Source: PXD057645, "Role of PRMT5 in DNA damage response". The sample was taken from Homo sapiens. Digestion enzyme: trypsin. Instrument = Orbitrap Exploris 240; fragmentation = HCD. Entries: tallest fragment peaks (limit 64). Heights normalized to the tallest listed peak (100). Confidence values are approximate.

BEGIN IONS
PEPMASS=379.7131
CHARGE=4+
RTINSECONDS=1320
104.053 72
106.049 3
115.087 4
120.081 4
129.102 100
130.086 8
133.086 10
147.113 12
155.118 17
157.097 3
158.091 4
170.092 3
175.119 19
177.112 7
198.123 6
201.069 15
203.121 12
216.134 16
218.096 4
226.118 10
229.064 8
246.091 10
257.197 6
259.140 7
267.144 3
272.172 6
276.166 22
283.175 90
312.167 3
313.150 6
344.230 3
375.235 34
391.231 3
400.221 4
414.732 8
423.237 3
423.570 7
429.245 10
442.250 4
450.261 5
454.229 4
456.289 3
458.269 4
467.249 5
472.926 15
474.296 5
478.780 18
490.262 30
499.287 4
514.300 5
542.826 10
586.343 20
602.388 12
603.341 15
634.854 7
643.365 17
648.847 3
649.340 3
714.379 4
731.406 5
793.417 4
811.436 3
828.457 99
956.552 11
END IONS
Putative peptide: VMNSKKPQLDVTR (confidence 99%)
Modifications: none
Formula: C64H114N20O20S
Precursor error: -0.4 ppm
Intensity explained: 58%
Cleavages seen: 12 of 12
Source protein: Ribosome biogenesis regulatory protein homolog (RRS1, Q15050)
Protein positions: 274-286
Order taken from the database: none
Fragment assignments: 828.457 -> y7 | 104.053 -> imm. M | 375.235 -> y3 | 490.262 -> y4 | 276.166 -> y2 | 586.343 -> y10(2+) | 175.119 -> y1 | 478.780 -> y8(2+) | 643.365 -> y11(2+) | 216.134 -> int. SK | 603.341 -> y5 | 472.926 -> y12(3+) | 203.121 -> a2 | 956.552 -> y8 | 246.091 -> int. MN | 542.826 -> y9(2+) | 226.118 -> int. PQ | 429.245 -> y11(3+) | 414.732 -> y7(2+) | 634.854 -> y11-NH3(2+) | 259.140 -> y2-NH3 | 257.197 -> int. KK | 198.123 -> int. PQ-CO | 731.406 -> y6 | 158.091 -> y1-NH3 | 454.229 -> int. PQLD | 218.096 -> int. MN-CO | 714.379 -> y6-NH3 | 458.269 -> int. NSKK | 811.436 -> y7-NH3 | 391.231 -> y10(3+) | 344.230 -> int. SKK